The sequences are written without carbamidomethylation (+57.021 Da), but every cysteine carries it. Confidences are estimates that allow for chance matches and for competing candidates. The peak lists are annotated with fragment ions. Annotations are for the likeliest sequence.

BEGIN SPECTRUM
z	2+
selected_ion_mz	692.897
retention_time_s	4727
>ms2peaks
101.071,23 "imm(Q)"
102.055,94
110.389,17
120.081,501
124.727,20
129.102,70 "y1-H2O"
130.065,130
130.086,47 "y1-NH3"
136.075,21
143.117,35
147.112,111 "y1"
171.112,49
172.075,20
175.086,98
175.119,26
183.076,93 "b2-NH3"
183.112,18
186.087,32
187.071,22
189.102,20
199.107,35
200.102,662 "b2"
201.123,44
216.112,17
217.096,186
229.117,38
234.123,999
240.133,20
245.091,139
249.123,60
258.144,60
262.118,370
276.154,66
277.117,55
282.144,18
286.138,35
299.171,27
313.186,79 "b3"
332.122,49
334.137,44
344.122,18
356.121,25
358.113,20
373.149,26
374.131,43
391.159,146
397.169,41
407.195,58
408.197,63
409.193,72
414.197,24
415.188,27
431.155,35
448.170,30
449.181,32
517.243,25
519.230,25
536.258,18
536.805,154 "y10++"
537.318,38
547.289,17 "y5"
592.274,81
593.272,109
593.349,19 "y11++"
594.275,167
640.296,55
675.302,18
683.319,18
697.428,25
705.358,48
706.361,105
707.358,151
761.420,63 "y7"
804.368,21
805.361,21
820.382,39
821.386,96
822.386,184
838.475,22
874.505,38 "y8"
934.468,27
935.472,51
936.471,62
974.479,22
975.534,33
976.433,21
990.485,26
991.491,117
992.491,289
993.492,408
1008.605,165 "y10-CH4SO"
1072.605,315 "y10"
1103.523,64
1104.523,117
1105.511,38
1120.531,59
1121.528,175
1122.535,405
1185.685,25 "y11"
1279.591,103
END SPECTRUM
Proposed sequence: AQIPTITLVM(ox)GPK, almost certain, 99%
Formula: C62H109N15O18S
Calculated mass: 1383.7796 Da
Intensity explained: 20%
Bond coverage: 6 of 12
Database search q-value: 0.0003
Order not shown by the fragments: A1-Q2, P4-T5, T7-L8, V9-P12

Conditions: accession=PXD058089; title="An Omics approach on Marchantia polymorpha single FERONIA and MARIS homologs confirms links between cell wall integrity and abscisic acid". organism=Marchantia polymorpha. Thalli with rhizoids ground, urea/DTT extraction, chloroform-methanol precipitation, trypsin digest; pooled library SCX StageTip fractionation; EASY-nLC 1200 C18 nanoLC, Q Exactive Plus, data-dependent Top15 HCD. Sample conditions: run type: fraction series; material: thallus with rhizoids; pooled conditions: Tak-1, Tak-2, Mpfer-1, Mpmri-1; extract: strong cation exchange fractionation; fraction: SCX fraction 6. Proteins were digested with trypsin. Instrument: Q Exactive Plus; fragmentation: HCD.